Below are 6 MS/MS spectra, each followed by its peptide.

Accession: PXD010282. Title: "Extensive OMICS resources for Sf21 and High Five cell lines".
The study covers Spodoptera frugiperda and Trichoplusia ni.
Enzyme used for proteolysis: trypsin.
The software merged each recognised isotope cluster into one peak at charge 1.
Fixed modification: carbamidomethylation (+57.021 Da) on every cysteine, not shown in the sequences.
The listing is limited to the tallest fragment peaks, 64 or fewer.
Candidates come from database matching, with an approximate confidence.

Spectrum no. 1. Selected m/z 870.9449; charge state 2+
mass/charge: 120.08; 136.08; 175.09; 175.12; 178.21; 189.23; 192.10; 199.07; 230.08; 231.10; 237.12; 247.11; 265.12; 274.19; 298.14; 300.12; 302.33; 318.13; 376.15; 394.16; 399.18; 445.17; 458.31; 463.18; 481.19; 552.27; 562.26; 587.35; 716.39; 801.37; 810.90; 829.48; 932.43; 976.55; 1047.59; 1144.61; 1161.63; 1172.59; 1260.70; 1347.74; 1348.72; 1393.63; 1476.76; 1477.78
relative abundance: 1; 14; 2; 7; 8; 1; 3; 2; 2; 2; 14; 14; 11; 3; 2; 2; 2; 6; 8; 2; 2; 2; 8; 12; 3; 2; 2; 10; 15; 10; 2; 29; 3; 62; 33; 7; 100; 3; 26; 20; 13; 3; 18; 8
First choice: YTESVNAFLEEAIVR (prob. 0.99)
Elemental formula: C78H121N19O26 | Bond coverage: 12 of 14 | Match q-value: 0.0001 | Precursor neutral mass: 1739.875 Da | Residues whose order the peaks leave open: Y1-T2, A12-I13
Peak assignments: 120.08 is F immonium | 136.08 is Y immonium | 175.12 is y1 | 231.10 is TE internal | 237.12 is a2 | 247.11 is b2-H2O | 265.12 is b2 | 274.19 is y2 | 300.12 is TES-H2O internal | 318.13 is TES internal | 376.15 is b3-H2O | 394.16 is b3 | 458.31 is y4 | 463.18 is b4-H2O | 481.19 is b4 | 562.26 is b5-H2O | 587.35 is y5 | 716.39 is y6 | 829.48 is y7 | 976.55 is y8 | 1047.59 is y9 | 1144.61 is y10-NH3 | 1161.63 is y10 | 1260.70 is y11 | 1347.74 is y12 | 1476.76 is y13

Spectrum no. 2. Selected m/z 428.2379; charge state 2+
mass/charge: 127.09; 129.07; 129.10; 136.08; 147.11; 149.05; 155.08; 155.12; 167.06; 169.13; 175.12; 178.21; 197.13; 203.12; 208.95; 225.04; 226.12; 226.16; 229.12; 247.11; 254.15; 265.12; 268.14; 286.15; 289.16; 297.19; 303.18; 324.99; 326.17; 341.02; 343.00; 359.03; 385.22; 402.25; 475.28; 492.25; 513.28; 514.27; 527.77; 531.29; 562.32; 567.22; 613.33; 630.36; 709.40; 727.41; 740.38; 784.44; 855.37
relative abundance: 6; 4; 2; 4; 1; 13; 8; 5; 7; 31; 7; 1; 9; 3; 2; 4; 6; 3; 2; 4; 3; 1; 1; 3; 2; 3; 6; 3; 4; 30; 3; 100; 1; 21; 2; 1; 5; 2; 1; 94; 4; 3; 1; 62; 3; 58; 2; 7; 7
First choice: AGPVEVQR (prob. 0.99)
Elemental formula: C36H62N12O12 | Bond coverage: 7 of 7 | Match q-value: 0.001 | Precursor neutral mass: 854.461 Da | Residues whose order the peaks leave open: none
Peak assignments: 127.09 is GP-CO internal | 129.07 is b2 | 155.08 is GP internal | 169.13 is PV-CO internal | 175.12 is y1 | 197.13 is PV internal | 226.12 is b3 | 229.12 is VE internal | 286.15 is y2-NH3 | 303.18 is y2 | 326.17 is PVE internal | 385.22 is y3-NH3 | 402.25 is y3 | 513.28 is y4-H2O | 531.29 is y4 | 613.33 is y5-NH3 | 630.36 is y5 | 709.40 is y6-H2O | 727.41 is y6 | 784.44 is y7

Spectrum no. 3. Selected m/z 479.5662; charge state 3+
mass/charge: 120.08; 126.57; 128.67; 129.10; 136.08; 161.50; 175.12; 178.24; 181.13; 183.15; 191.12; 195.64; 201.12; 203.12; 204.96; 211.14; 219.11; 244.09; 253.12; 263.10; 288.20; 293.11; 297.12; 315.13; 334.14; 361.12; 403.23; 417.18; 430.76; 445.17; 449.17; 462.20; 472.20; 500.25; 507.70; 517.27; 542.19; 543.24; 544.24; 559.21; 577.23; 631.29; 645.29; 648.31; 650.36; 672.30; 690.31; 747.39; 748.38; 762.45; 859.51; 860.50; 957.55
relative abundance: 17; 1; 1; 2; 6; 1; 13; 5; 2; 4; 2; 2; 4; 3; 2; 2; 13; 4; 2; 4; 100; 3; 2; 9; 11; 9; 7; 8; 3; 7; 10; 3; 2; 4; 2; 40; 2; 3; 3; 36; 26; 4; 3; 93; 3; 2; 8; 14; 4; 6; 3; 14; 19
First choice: QDAFDIVMNDIR (prob. 0.99)
Elemental formula: C61H97N17O21S | Bond coverage: 10 of 11 | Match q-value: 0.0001 | Precursor neutral mass: 1435.677 Da | Residues whose order the peaks leave open: Q1-D2
Peak assignments: 120.08 is F immonium | 175.12 is y1 | 191.12 is AF-CO internal | 219.11 is AF internal | 244.09 is b2 | 263.10 is FD internal | 288.20 is y2 | 297.12 is b3-H2O | 315.13 is b3 | 334.14 is DAF internal | 361.12 is MND internal | 403.23 is y3 | 445.17 is b4-NH3 | 449.17 is DAFD internal | 462.20 is b4 | 500.25 is y4-NH3 | 517.27 is y4 | 559.21 is b5-H2O | 577.23 is b5 | 631.29 is y5-NH3 | 648.31 is y5 | 672.30 is b6-H2O | 690.31 is b6 | 747.39 is y6

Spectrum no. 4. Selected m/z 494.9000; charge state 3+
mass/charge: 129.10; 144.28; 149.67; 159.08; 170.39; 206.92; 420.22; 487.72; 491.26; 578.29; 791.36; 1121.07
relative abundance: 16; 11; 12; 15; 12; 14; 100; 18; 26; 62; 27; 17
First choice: KM[+15.9949]DTEGLNSAGTSR (prob. 0.90)
Elemental formula: C57H99N19O25S | Bond coverage: 4 of 13 | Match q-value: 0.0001 | Precursor neutral mass: 1481.678 Da | Residues whose order the peaks leave open: K1-L7, G11-R14
Peak assignments: 159.08 is SA internal | 420.22 is y4 | 487.72 is b9-H2O++ | 491.26 is y5 | 578.29 is y6 | 791.36 is b7

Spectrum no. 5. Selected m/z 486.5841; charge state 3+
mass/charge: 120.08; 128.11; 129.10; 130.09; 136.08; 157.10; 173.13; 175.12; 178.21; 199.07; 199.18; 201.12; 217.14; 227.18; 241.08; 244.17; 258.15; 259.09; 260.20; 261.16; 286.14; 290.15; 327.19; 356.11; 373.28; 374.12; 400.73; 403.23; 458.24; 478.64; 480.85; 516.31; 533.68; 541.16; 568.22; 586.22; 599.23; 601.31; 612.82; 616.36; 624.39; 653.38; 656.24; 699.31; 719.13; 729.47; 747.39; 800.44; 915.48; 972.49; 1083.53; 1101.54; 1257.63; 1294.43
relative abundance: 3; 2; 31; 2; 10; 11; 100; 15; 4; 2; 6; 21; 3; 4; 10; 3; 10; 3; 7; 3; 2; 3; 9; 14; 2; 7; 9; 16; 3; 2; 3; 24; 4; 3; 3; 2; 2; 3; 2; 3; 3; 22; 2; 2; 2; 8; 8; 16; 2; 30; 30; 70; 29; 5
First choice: SLGVEGDFHILDR (prob. 0.99)
Elemental formula: C64H100N18O21 | Bond coverage: 11 of 12 | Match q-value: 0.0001 | Precursor neutral mass: 1456.730 Da | Residues whose order the peaks leave open: S1-L2
Peak assignments: 120.08 is F immonium | 129.10 is GV-CO internal | 157.10 is GV internal | 173.13 is a2 | 175.12 is y1 | 199.18 is IL-CO internal | 201.12 is b2 | 227.18 is IL internal | 258.15 is b3 | 286.14 is GVE internal | 290.15 is y2 | 327.19 is y5++ | 400.73 is y6++ | 403.23 is y3 | 458.24 is y7++ | 516.31 is y4 | 653.38 is y5 | 800.44 is y6 | 915.48 is y7 | 972.49 is y8 | 1083.53 is y9-H2O | 1101.54 is y9 | 1257.63 is y11

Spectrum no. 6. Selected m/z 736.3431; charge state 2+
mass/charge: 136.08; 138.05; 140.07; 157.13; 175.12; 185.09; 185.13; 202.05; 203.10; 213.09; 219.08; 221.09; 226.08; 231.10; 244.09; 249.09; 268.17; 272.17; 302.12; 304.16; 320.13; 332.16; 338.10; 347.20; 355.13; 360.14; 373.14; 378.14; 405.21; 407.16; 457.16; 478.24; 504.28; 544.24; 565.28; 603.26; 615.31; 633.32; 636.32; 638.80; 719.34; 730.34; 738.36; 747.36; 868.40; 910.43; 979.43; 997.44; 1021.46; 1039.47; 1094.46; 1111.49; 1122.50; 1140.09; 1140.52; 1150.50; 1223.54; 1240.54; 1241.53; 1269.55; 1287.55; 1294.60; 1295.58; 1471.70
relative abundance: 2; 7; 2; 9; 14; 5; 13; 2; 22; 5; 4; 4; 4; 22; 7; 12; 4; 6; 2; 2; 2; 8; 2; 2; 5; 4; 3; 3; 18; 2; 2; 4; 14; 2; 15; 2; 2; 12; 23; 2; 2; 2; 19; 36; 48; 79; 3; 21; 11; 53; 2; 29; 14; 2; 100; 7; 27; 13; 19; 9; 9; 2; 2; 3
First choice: LAM[+15.9949]TEYNEVTER (prob. 0.99)
Elemental formula: C61H98N16O24S | Bond coverage: 10 of 11 | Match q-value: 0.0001 | Precursor neutral mass: 1470.672 Da | Residues whose order the peaks leave open: L1-A2
Peak assignments: 136.08 is Y immonium | 157.13 is a2 | 175.12 is y1 | 185.13 is b2 | 203.10 is TE-CO internal | 213.09 is TE-H2O internal | 219.08 is AM[+15.9949] internal | 221.09 is M[+15.9949]T-CO internal | 226.08 is NE-H2O internal | 231.10 is TE internal | 244.09 is NE internal | 249.09 is M[+15.9949]T internal | 268.17 is b3-CH4SO | 302.12 is AM[+15.9949]T-H2O internal | 304.16 is y2 | 320.13 is AM[+15.9949]T internal | 332.16 is b3 | 378.14 is M[+15.9949]TE internal | 405.21 is y3 | 407.16 is EYN internal | 504.28 is y4 | 544.24 is b5-H2O | 615.31 is y5-H2O | 633.32 is y5 | 730.34 is y6-NH3 | 747.36 is y6 | 910.43 is y7 | 1021.46 is y8-H2O | 1039.47 is y8 | 1122.50 is y9-H2O | 1140.52 is y9 | 1150.50 is b10-H2O | 1269.55 is y10-H2O | 1287.55 is y10 | 1294.60 is y11-CH4SO